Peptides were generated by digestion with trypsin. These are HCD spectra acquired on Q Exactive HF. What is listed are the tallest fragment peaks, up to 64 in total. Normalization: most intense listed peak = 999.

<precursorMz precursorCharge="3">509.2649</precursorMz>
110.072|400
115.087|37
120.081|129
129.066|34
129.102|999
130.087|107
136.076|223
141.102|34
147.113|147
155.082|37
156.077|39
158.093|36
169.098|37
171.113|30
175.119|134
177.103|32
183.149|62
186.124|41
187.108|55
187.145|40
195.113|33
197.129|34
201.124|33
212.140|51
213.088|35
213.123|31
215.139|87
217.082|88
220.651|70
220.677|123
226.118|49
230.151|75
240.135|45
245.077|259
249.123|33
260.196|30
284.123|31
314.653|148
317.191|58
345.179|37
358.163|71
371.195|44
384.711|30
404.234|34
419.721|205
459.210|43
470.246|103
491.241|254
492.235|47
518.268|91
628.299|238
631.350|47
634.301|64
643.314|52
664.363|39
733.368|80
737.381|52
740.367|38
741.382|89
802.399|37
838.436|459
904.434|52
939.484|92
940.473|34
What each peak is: y1+ +R 175.12; y3+ +AA 317.19; y4+ +C[Propionamide] 491.24; y5+ +H 628.30; y5++ 314.65; y6+ +L 741.38; y6++ 371.20; y7+ +P 838.44; y7++ 419.72; y8+ +T 939.48; y8++ 470.25; b2+ +TK 230.15; b3+ +D 345.18; y1-NH3+ 158.09; b2-H2O+ 212.14; b2-NH3+ 213.12; LT-CO internal 187.15; LT-H2O internal 197.13; LT internal 215.14; DE-CO internal 217.08; DE internal 245.08; DEL internal 358.16; DELT internal 459.21; immonium H 110.07
Possible peptides:
- TKDELTPLHC[Propionamide]AAR, 75%
- anything else, 25%